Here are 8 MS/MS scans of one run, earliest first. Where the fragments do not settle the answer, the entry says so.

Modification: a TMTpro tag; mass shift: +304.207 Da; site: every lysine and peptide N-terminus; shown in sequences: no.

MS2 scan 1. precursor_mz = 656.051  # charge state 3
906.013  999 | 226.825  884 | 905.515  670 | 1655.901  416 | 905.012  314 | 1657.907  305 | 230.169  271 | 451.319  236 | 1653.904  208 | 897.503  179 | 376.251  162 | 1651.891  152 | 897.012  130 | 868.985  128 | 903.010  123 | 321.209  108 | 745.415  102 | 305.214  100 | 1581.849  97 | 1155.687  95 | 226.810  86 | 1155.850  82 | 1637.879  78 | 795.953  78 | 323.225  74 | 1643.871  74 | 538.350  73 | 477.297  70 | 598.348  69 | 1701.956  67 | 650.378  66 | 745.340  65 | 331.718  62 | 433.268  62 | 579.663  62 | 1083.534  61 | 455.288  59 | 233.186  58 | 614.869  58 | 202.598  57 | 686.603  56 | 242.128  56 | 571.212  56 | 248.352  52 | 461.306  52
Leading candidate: ATFNSEEKK (75%)
Precursor neutral mass: 1965.131 Da
Annotated peaks:
451.319  y1
614.869  y5++
745.415  y7++
795.953  y8++
376.251  b1
477.297  b2
1083.534  b7
650.378  precursor-NH3+++
305.214  whole tag

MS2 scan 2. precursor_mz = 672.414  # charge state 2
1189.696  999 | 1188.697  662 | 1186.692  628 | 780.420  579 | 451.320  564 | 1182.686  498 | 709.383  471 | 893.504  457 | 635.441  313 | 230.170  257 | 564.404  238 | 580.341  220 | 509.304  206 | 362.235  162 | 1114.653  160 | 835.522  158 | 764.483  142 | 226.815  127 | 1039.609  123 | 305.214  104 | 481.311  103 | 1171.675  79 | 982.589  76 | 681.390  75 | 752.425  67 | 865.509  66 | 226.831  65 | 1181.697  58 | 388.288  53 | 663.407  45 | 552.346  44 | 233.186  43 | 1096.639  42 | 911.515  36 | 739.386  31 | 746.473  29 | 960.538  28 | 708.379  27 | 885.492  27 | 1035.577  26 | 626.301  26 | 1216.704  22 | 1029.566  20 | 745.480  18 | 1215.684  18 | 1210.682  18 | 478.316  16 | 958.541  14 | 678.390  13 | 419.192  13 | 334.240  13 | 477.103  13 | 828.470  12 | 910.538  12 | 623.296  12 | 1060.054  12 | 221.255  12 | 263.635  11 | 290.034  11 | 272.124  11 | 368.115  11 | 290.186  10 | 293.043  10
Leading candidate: GFAEAIK (99%)
Intensity explained: 49%
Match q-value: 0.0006
Precursor neutral mass: 1342.813 Da
Annotated peaks:
451.320  y1
564.404  y2
635.441  y3
764.483  y4
835.522  y5
982.589  y6
362.235  b1
509.304  b2
580.341  b3
709.383  b4
780.420  b5
893.504  b6
746.473  y4-H2O
334.240  a1
481.311  a2
552.346  a3
681.390  a4
752.425  a5
865.509  a6
663.407  precursor-H2O++
272.124  internal AEA
419.192  internal FAEA
305.214  whole tag

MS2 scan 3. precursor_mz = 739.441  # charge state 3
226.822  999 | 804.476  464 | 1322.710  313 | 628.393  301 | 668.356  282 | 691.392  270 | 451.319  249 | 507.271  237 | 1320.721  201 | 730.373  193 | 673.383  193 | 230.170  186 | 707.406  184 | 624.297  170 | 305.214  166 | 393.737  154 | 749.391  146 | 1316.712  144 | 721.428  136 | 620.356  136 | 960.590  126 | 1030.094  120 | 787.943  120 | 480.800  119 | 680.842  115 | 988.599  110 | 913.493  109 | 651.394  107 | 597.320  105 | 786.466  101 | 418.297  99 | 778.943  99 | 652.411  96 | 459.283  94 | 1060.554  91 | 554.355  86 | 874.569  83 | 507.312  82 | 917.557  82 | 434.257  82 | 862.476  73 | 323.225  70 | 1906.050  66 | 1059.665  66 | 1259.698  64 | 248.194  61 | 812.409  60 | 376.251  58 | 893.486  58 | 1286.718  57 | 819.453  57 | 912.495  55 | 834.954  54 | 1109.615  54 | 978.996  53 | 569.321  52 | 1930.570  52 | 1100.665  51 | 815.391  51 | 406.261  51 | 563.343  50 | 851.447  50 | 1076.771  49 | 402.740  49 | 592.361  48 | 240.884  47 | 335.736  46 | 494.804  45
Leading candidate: LEKQPVFDAEK (65%)
Precursor neutral mass: 2215.301 Da
Annotated peaks:
451.319  y1
651.394  y3
913.493  y5
1109.615  y7
418.297  b1
554.355  b4++
652.411  b6++
749.391  y4-NH3
305.214  whole tag

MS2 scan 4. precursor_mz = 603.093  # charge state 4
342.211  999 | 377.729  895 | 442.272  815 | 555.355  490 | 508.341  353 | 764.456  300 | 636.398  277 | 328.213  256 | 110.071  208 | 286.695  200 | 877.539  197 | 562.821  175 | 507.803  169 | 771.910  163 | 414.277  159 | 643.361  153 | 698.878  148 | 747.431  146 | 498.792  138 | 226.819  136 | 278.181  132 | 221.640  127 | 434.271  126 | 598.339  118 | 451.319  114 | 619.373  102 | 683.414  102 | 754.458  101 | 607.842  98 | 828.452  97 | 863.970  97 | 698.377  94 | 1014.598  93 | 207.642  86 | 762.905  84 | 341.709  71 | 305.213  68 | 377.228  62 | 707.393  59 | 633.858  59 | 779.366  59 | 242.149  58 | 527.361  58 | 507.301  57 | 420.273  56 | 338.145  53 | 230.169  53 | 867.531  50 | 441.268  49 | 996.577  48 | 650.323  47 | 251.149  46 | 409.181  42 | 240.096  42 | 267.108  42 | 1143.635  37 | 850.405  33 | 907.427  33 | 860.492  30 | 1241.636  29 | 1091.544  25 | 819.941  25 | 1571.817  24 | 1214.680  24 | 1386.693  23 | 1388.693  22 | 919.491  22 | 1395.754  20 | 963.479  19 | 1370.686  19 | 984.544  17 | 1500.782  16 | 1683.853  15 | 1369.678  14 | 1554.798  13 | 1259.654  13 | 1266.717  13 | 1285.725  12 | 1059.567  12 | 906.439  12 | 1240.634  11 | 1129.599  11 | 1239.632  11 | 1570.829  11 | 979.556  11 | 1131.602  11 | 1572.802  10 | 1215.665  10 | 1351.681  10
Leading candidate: HLQALEQAAEHLQQGK (99%)
Intensity explained: 83%
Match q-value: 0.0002
Precursor neutral mass: 2408.343 Da
Annotated peaks:
451.319  y1
508.341  y2
636.398  y3
764.456  y4
877.539  y5
1014.598  y6
507.803  y6++
1143.635  y7
1214.680  y8
607.842  y8++
1285.725  y9
643.361  y9++
707.393  y10++
771.910  y11++
828.452  y12++
863.970  y13++
984.544  y15++
442.272  b1
221.640  b1++
555.355  b2
278.181  b2++
683.414  b3
342.211  b3++
754.458  b4
377.729  b4++
867.531  b5
434.271  b5++
996.577  b6
498.792  b6++
562.821  b7++
598.339  b8++
1266.717  b9
633.858  b9++
1395.754  b10
698.377  b10++
619.373  y3-NH3
747.431  y4-NH3
698.878  y10-NH3++
762.905  y11-H2O++
819.941  y12-NH3++
919.491  y14-NH3++
979.556  b6-NH3
414.277  a1
527.361  a2
242.149  internal LQ
251.149  internal HL
267.108  internal EH
338.145  internal AEH
409.181  internal AAEH
110.071  imm H
305.213  whole tag

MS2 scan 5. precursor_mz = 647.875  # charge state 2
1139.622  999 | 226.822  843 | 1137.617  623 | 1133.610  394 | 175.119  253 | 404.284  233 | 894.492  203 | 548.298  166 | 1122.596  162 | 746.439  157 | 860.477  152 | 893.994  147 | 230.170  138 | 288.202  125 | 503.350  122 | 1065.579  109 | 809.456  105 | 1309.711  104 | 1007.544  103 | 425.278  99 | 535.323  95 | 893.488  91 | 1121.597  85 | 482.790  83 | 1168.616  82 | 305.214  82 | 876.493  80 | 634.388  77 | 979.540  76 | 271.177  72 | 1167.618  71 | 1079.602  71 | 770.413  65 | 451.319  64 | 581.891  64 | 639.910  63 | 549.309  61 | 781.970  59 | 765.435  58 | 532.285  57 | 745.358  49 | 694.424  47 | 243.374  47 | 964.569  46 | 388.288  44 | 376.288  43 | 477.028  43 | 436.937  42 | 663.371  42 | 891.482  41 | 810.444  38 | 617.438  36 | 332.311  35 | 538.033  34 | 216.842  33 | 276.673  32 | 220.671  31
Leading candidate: NEVVNFLR (85%)
Intensity explained: 18%
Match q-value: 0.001
Precursor neutral mass: 1293.735 Da
Annotated peaks:
175.119  y1
288.202  y2
549.309  y4
876.493  y7
548.298  b2
746.439  b4
860.477  b5
1007.544  b6
271.177  y2-NH3
532.285  y4-NH3
305.214  whole tag

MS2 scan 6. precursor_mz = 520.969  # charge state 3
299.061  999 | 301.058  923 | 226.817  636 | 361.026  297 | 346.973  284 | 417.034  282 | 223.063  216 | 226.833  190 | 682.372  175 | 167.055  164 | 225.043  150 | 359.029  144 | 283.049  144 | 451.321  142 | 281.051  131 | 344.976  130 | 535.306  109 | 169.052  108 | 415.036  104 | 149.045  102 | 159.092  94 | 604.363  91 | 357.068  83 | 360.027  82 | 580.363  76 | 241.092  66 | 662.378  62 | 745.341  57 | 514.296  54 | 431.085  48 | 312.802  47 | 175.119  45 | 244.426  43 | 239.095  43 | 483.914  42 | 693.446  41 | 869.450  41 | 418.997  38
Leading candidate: TEFWLEK (90%)
Intensity explained: 10%
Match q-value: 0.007
Precursor neutral mass: 1559.885 Da
Annotated peaks:
451.321  y1
580.363  y2
693.446  y3
535.306  b2
682.372  b3
159.092  imm W

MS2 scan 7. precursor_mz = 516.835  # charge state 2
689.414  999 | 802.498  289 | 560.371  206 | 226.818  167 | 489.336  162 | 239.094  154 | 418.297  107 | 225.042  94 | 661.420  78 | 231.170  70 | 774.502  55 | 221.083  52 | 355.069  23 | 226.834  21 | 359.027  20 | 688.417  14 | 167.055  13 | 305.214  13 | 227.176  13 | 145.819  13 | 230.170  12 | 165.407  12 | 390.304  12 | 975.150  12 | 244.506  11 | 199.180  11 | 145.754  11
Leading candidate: LAAELLV (60%)
Precursor neutral mass: 1031.655 Da
Annotated peaks:
231.170  y2
418.297  b1
489.336  b2
560.371  b3
689.414  b4
802.498  b5
390.304  a1
661.420  a4
774.502  a5
199.180  internal LL-CO
227.176  internal LL
305.214  whole tag

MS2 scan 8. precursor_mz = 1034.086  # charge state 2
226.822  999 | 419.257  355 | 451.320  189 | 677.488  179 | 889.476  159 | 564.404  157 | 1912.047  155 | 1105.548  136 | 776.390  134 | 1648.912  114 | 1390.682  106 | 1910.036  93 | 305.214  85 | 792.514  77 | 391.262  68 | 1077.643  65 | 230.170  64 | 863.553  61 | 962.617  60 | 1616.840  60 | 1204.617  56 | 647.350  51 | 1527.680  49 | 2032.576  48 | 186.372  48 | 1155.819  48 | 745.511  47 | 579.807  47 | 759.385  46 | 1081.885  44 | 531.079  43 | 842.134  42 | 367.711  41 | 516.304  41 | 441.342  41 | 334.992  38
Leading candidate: NPMELTDVADLLK (99%)
Intensity explained: 53%
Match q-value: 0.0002
Precursor neutral mass: 2066.157 Da
Annotated peaks:
451.320  y1
564.404  y2
677.488  y3
792.514  y4
863.553  y5
962.617  y6
1077.643  y7
1648.912  y12
419.257  b1
516.304  b2
647.350  b3
776.390  b4
889.476  b5
1105.548  b7
1204.617  b8
1390.682  b10
1616.840  b12
391.262  a1
305.214  whole tag

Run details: The protein sample was treated with trypsin for digestion. The instrument in this experiment was Orbitrap Fusion Lumos.